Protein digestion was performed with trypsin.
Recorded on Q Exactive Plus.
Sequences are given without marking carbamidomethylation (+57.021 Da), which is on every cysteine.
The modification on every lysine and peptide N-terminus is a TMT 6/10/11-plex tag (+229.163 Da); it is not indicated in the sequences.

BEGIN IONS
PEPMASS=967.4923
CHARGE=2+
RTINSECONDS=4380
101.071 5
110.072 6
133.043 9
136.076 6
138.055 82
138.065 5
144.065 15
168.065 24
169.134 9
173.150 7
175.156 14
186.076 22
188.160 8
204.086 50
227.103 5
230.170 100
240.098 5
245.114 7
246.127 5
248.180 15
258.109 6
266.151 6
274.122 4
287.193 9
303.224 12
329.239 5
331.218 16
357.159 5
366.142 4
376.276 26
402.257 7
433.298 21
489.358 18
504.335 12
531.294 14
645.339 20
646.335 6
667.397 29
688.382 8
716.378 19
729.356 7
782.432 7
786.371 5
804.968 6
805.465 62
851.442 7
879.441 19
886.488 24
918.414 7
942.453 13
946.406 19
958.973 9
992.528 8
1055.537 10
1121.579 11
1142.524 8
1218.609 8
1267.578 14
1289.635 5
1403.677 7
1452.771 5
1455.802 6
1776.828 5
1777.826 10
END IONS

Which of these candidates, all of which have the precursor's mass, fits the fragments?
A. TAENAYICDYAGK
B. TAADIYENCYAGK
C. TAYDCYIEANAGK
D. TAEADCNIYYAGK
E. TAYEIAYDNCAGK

Answer: A (TAENAYICDYAGK). b and y ions matched to peaks: 18 for A, 7 for B, 5 for C, 9 for D and 5 for E.

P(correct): 0.99
What each peak is: [(230.170, "whole tag"), (667.397, "y4"), (376.276, "y1"), (433.298, "y2"), (645.339, "b4"), (879.441, "b6"), (716.378, "b5"), (331.218, "b1"), (1267.578, "b9"), (531.294, "b3"), (942.453, "y6"), (504.335, "y3"), (303.224, "a1"), (1055.537, "y7"), (133.043, "immonium C(cam)"), (958.973, "p-NH3^2"), (992.528, "b7"), (1218.609, "y8"), (688.382, "a5"), (1403.677, "y10"), (402.257, "b2"), (782.432, "y5"), (851.442, "a6"), (136.076, "immonium Y"), (1289.635, "y9")]